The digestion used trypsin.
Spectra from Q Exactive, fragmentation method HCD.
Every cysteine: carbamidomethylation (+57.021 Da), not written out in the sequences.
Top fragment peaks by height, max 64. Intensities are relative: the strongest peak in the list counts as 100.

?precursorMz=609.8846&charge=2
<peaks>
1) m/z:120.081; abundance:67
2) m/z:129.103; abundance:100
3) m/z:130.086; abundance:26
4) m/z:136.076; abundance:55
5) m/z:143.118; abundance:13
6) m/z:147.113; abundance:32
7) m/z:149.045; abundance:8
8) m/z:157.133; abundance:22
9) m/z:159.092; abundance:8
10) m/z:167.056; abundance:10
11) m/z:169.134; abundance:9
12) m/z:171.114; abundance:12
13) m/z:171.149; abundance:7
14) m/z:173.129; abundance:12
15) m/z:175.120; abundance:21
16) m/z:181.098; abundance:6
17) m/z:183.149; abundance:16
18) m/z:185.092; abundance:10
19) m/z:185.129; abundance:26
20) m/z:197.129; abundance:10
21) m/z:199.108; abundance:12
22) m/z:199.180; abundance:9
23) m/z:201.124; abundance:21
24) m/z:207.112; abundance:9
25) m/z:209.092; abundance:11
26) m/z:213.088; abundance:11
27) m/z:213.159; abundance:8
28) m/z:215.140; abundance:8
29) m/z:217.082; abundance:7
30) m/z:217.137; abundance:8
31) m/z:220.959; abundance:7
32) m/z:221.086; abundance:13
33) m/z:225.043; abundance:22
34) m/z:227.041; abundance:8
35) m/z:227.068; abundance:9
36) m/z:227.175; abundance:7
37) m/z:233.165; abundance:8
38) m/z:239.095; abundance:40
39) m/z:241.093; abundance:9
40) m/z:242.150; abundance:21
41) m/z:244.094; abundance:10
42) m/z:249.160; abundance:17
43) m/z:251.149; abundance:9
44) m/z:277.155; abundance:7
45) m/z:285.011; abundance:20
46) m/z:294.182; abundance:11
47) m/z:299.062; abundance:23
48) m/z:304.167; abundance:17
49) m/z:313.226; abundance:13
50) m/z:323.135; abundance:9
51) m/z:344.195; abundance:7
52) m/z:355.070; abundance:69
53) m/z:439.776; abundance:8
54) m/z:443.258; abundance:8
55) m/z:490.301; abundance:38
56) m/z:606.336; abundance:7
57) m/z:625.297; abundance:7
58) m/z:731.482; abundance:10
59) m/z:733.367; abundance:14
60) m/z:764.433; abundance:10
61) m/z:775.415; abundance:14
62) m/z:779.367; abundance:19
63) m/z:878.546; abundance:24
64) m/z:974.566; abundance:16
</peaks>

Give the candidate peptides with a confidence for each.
{"LAGVFLKPVFK": "99%"}

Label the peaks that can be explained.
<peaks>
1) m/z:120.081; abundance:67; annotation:immonium F
2) m/z:129.103; abundance:100; annotation:y1-18
3) m/z:130.086; abundance:26; annotation:y1-17
4) m/z:136.076; abundance:55; annotation:n/a
5) m/z:143.118; abundance:13; annotation:n/a
6) m/z:147.113; abundance:32; annotation:y1
7) m/z:149.045; abundance:8; annotation:n/a
8) m/z:157.133; abundance:22; annotation:a2
9) m/z:159.092; abundance:8; annotation:n/a
10) m/z:167.056; abundance:10; annotation:n/a
11) m/z:169.134; abundance:9; annotation:n/a
12) m/z:171.114; abundance:12; annotation:n/a
13) m/z:171.149; abundance:7; annotation:n/a
14) m/z:173.129; abundance:12; annotation:n/a
15) m/z:175.120; abundance:21; annotation:n/a
16) m/z:181.098; abundance:6; annotation:n/a
17) m/z:183.149; abundance:16; annotation:n/a
18) m/z:185.092; abundance:10; annotation:n/a
19) m/z:185.129; abundance:26; annotation:b2
20) m/z:197.129; abundance:10; annotation:n/a
21) m/z:199.108; abundance:12; annotation:n/a
22) m/z:199.180; abundance:9; annotation:n/a
23) m/z:201.124; abundance:21; annotation:n/a
24) m/z:207.112; abundance:9; annotation:n/a
25) m/z:209.092; abundance:11; annotation:n/a
26) m/z:213.088; abundance:11; annotation:n/a
27) m/z:213.159; abundance:8; annotation:n/a
28) m/z:215.140; abundance:8; annotation:n/a
29) m/z:217.082; abundance:7; annotation:n/a
30) m/z:217.137; abundance:8; annotation:n/a
31) m/z:220.959; abundance:7; annotation:n/a
32) m/z:221.086; abundance:13; annotation:n/a
33) m/z:225.043; abundance:22; annotation:n/a
34) m/z:227.041; abundance:8; annotation:n/a
35) m/z:227.068; abundance:9; annotation:n/a
36) m/z:227.175; abundance:7; annotation:n/a
37) m/z:233.165; abundance:8; annotation:n/a
38) m/z:239.095; abundance:40; annotation:n/a
39) m/z:241.093; abundance:9; annotation:n/a
40) m/z:242.150; abundance:21; annotation:b3
41) m/z:244.094; abundance:10; annotation:n/a
42) m/z:249.160; abundance:17; annotation:n/a
43) m/z:251.149; abundance:9; annotation:n/a
44) m/z:277.155; abundance:7; annotation:y2-17
45) m/z:285.011; abundance:20; annotation:n/a
46) m/z:294.182; abundance:11; annotation:y2
47) m/z:299.062; abundance:23; annotation:n/a
48) m/z:304.167; abundance:17; annotation:GVF internal
49) m/z:313.226; abundance:13; annotation:n/a
50) m/z:323.135; abundance:9; annotation:n/a
51) m/z:344.195; abundance:7; annotation:PVF internal
52) m/z:355.070; abundance:69; annotation:n/a
53) m/z:439.776; abundance:8; annotation:y7(2+)
54) m/z:443.258; abundance:8; annotation:n/a
55) m/z:490.301; abundance:38; annotation:y4
56) m/z:606.336; abundance:7; annotation:n/a
57) m/z:625.297; abundance:7; annotation:n/a
58) m/z:731.482; abundance:10; annotation:y6
59) m/z:733.367; abundance:14; annotation:n/a
60) m/z:764.433; abundance:10; annotation:n/a
61) m/z:775.415; abundance:14; annotation:n/a
62) m/z:779.367; abundance:19; annotation:n/a
63) m/z:878.546; abundance:24; annotation:y7
64) m/z:974.566; abundance:16; annotation:n/a
</peaks>

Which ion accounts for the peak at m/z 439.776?
m/z 439.776 is due to y7(2+), that is, the last 7 residues (FLKPVFK), charge 2+.